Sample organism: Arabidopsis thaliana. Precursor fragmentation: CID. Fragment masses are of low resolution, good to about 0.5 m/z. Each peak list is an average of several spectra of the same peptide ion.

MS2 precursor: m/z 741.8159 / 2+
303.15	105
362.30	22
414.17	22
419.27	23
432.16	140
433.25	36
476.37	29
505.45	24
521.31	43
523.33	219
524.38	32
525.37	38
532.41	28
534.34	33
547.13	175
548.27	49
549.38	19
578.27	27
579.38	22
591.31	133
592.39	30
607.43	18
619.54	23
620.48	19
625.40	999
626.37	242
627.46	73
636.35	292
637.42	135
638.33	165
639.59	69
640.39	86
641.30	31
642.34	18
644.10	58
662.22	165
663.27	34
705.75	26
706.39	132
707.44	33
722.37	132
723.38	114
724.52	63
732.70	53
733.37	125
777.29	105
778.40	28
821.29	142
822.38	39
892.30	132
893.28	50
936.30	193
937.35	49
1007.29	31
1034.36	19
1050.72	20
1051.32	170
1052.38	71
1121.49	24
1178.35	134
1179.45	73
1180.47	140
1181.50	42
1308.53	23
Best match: (itraq8)-GNDDDDDEQR, 99%
Monoisotopic mass: 1481.6173 Da
Backbone bonds with an ion: 9 of 9
Order not fixed by the main ion series: none
Peaks accounted for:
303.15	105 y2
362.30	22 b1
414.17	22 y3-H2O
419.27	23 ?
432.16	140 y3
433.25	36 y3 isotope
476.37	29 b2
505.45	24 ?
521.31	43 ?
523.33	219 ?
524.38	32 ?
525.37	38 ?
532.41	28 ?
534.34	33 ?
547.13	175 y4
548.27	49 y4 isotope
549.38	19 ?
578.27	27 ?
579.38	22 ?
591.31	133 b3
592.39	30 b3 isotope
607.43	18 ?
619.54	23 ?
620.48	19 ?
625.40	999 ?
626.37	242 ?
627.46	73 ?
636.35	292 ?
637.42	135 ?
638.33	165 ?
639.59	69 ?
640.39	86 ?
641.30	31 ?
642.34	18 ?
644.10	58 ?
662.22	165 y5
663.27	34 y5 isotope
705.75	26 ?
706.39	132 b4
707.44	33 b4 isotope
722.37	132 ?
723.38	114 ?
724.52	63 ?
732.70	53 ?
733.37	125 ?
777.29	105 y6
778.40	28 y6 isotope
821.29	142 b5
822.38	39 b5 isotope
892.30	132 y7
893.28	50 y7 isotope
936.30	193 b6
937.35	49 b6 isotope
1007.29	31 y8
1034.36	19 b7-NH3
1050.72	20 ?
1051.32	170 b7
1052.38	71 b7 isotope
1121.49	24 y9
1178.35	134 ?
1179.45	73 ?
1180.47	140 b8
1181.50	42 b8 isotope
1308.53	23 b9